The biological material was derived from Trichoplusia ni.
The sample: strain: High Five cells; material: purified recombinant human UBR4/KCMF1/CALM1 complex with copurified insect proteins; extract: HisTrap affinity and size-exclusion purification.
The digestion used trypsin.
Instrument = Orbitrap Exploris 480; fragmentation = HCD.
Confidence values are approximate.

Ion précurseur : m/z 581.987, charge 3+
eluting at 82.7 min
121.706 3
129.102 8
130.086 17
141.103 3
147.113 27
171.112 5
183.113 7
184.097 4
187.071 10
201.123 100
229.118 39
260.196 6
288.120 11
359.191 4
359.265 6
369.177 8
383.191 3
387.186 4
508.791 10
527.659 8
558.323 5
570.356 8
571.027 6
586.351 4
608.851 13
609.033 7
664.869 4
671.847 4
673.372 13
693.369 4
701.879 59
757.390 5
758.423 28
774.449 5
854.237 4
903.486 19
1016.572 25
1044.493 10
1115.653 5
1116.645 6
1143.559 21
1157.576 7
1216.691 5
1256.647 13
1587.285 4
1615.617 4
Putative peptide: DLIGETVIESRGDVIK
Confidence: confident, 99%
Modifications: none; Intensity explained: 74%; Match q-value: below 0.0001; Source protein: Conserved oligomeric Golgi complex subunit 1 (LOC113503349, A0A7E5WK17); Protein's organism: Trichoplusia ni; Order not fixed by the main ion series: D1-L2, S10-D13
Marked peaks: 129.102 y1-18 | 130.086 y1-17 | 147.113 y1 | 171.112 int. IG | 187.071 int. GE | 201.123 a2 | 229.118 b2 | 260.196 y2 | 288.120 int. GET | 359.265 y3 | 387.186 int. GETV | 508.791 y9(2+) | 558.323 y10(2+) | 608.851 y11(2+) | 673.372 y12(2+) | 693.369 y13-17(2+) | 701.879 y13(2+) | 758.423 y14(2+) | 774.449 y7 | 903.486 y8 | 1016.572 y9 | 1115.653 y10 | 1216.691 y11